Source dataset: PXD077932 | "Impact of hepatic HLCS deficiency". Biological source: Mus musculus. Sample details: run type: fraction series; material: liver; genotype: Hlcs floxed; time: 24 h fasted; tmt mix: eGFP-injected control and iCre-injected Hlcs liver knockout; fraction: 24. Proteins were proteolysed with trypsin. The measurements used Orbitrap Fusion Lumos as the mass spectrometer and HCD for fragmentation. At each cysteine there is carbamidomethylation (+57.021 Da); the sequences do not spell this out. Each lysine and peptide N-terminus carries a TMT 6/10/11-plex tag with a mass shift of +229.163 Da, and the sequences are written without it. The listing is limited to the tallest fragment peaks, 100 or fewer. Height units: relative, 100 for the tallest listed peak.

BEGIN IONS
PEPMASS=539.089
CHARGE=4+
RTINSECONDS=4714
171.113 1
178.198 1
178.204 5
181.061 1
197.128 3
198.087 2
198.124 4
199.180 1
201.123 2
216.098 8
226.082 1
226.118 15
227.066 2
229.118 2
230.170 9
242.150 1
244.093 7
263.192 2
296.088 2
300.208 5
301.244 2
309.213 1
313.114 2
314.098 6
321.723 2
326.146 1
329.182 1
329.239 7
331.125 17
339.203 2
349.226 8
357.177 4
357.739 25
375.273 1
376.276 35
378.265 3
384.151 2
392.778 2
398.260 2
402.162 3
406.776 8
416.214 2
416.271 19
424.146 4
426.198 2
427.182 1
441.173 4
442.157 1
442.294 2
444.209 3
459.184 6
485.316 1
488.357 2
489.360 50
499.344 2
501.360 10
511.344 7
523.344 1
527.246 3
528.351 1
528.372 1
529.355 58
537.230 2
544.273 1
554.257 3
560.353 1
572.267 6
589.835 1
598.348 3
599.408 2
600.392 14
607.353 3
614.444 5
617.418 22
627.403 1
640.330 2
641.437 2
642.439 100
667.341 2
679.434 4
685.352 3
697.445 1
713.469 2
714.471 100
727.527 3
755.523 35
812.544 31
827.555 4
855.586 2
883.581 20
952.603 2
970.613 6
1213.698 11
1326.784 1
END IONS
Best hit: VSILIGASQDLIPQLK
Assignment confidence: 99%
Mods: only the fixed ones; Calculated monoisotopic mass: 2152.3237 Da; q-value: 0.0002; Protein's organism: Mus musculus
Ion assignments:
171.113	internal-IG
198.087	internal-SQ-H2O
198.124	internal-PQ-CO
201.123	internal-SI
216.098	internal-SQ
226.118	internal-PQ
229.118	internal-DL
230.170	intact tag
242.150	internal-QL
244.093	internal-QD
301.244	a1
309.213	y3 2+
313.114	internal-SQD-H2O
329.182	internal-IGAS
329.239	b1
331.125	internal-SQD
339.203	internal-IPQ
349.226	y4-NH3 2+
357.177	internal-QDL
357.739	y4 2+
376.276	y1
398.260	b2-H2O
402.162	internal-ASQD
416.271	b2
444.209	internal-SQDL
489.360	y2
501.360	a3
511.344	b3-H2O
529.355	b3
599.408	y3-H2O
600.392	y3-NH3
614.444	a4
617.418	y3
642.439	b4
697.445	y4-NH3
714.471	y4
727.527	a5
755.523	b5
812.544	b6
827.555	y5
855.586	a7
883.581	b7
952.603	b8-H2O
970.613	b8
1213.698	b10
1326.784	b11